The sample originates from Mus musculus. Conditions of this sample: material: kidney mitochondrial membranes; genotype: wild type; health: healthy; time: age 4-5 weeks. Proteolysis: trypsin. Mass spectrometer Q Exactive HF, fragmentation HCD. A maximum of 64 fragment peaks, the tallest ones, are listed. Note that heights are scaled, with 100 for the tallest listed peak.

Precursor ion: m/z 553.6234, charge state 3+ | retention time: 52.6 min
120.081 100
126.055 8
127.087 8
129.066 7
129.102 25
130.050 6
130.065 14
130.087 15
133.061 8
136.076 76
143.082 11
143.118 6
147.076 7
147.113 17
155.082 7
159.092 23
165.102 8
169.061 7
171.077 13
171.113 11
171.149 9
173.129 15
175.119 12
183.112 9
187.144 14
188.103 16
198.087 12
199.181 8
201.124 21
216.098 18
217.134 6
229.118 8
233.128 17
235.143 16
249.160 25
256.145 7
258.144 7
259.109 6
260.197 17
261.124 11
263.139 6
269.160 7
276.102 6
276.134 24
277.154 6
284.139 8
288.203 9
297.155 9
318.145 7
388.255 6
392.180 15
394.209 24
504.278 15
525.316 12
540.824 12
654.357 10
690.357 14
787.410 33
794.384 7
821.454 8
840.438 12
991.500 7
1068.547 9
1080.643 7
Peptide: NTVYLDLWEHLQK [0.99]
Modifications: none
Molecular formula: C77H115N19O22
Intensity explained: 31%
Protein: Aminopeptidase N (Anpep, P97449)
Position in protein: 510-522
Precursor neutral mass: 1657.848 Da
Specificity: one end was not made by the enzyme
Peaks accounted for: [(136.076, "imm(Y)"), (129.102, "y1-H2O"), (159.092, "imm(W)"), (216.098, "b2"), (147.113, "y1"), (188.103, "a2"), (392.180, "internal YLD"), (130.087, "y1-NH3"), (525.316, "y4"), (840.438, "y6"), (198.087, "b2-H2O"), (654.357, "y5"), (1068.547, "y8"), (297.155, "b3-H2O"), (258.144, "y2-NH3"), (388.255, "y3")]